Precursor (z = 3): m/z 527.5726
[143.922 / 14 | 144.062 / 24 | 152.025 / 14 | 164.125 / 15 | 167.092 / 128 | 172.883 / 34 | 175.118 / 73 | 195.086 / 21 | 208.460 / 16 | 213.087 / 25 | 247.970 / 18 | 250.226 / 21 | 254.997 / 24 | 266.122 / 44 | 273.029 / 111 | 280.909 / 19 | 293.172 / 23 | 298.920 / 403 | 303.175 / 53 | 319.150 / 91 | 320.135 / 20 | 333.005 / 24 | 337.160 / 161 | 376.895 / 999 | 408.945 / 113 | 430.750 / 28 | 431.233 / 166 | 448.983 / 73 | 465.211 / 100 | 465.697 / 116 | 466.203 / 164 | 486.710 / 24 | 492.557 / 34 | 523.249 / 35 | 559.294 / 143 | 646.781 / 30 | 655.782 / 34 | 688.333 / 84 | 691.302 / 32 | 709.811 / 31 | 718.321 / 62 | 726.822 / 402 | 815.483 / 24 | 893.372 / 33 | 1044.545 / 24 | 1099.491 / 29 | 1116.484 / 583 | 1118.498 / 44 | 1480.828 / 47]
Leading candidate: GAAAH(cam)PDSEEQQQR
Reliability: 0.90
Alternative assignments: none found
Mass error: -1.0 ppm
Explained intensity: 39%
Bond coverage: 9 of 13
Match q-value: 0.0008
Interpreted peaks:
175.118 → y1
303.175 → y2
431.233 → y3
559.294 → y4
688.333 → y5
1116.484 → y9
655.782 → y10²⁺
691.302 → y11²⁺
726.822 → y12²⁺
465.211 → b5
893.372 → b9
646.781 → y10-H2O²⁺
337.160 → internal-AAH(cam)

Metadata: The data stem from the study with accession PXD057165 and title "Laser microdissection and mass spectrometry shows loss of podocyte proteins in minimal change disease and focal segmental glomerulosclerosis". The sample was taken from Homo sapiens. The sample: material: kidney glomeruli (laser-microdissected, FFPE biopsy); clinical group: control (time zero kidney transplant). The proteins were cleaved with trypsin. The spectra were recorded on Q Exactive.